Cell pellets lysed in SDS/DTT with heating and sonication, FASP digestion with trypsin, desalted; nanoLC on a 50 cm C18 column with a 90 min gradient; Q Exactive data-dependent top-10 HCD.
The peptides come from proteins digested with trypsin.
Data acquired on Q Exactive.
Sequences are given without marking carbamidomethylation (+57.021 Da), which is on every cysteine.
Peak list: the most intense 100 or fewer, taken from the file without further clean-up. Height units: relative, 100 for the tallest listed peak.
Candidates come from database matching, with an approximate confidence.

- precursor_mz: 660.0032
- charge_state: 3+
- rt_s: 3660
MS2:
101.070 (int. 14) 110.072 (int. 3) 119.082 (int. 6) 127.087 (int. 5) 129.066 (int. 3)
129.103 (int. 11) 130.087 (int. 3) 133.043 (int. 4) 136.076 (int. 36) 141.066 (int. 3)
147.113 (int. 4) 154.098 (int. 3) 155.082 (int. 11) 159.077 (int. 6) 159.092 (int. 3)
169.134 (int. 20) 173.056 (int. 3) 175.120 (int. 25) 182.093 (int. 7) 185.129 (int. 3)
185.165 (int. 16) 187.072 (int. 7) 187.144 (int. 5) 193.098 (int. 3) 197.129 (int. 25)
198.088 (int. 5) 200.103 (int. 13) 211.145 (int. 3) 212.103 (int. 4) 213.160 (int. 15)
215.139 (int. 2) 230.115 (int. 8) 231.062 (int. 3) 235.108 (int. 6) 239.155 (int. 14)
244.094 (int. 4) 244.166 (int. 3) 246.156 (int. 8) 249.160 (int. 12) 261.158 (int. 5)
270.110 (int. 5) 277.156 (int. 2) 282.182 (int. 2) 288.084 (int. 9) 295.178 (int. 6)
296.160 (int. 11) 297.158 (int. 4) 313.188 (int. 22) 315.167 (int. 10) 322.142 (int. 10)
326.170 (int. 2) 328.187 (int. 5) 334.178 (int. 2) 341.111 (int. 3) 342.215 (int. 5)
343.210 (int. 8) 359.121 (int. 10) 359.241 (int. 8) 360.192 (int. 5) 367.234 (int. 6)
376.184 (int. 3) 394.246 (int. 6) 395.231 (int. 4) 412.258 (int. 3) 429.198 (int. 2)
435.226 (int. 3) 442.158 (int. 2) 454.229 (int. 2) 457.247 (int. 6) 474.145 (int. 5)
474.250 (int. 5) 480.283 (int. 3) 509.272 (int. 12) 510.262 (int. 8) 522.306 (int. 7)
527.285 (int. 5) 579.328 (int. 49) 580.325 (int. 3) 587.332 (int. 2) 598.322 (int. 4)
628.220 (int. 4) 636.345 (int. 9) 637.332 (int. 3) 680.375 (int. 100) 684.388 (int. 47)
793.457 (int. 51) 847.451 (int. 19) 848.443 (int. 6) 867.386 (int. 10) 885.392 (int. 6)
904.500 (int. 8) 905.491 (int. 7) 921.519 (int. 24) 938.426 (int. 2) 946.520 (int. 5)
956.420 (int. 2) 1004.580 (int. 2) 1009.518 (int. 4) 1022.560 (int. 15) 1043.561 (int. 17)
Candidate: QALVDAGDDATQITGYLAR
Assignment confidence: confident, 99%
Runners-up: none found
Formula: C84H136N24O31
Calculated monoisotopic mass: 1976.9803 Da
Error: +3.8 ppm
Intensity explained: 65%
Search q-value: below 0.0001
Neutral mass: 1976.988 Da
Fragment matches: 101.070: a1 | 129.066: AG internal | 136.076: immonium Y | 141.066: TG-18 internal | 159.077: TG internal | 173.056: GD internal | 175.120: y1 | 182.093: b2-18 | 185.129: AL internal | 185.165: LV-28 internal | 187.072: DA internal | 187.144: IT-28 internal | 197.129: IT-18 internal | 200.103: b2 | 212.103: TQ-18 internal | 213.160: LV internal | 215.139: IT internal | 230.115: TQ internal | 231.062: DD internal | 244.094: DAG internal | 246.156: y2 | 288.084: GDD internal | 295.178: b3-18 | 296.160: b3-17 | 313.188: b3 | 322.142: TGY internal | 328.187: LVD internal | 334.178: GYL internal | 342.215: y3-17 | 359.121: DAGD internal | 359.241: y3 | 394.246: b4-18 | 395.231: b4-17 | 412.258: b4 | 435.226: ITGY internal | 509.272: b5-18 | 510.262: b5-17 | 522.306: y4 | 527.285: b5 | 579.328: y5 | 598.322: b6 | 637.332: b7-18 | 680.375: y6 | 793.457: y7 | 867.386: b9-18 | 885.392: b9 | 904.500: y8-17 | 921.519: y8 | 938.426: b10-18 | 1022.560: y9
Looks chimeric with: LYPVYPLAMPR (2+), giving 277.156: b2 | 474.250: y4 | 587.332: y5 | 636.345: b5 | 684.388: y6 | 847.451: y7 | 946.520: y8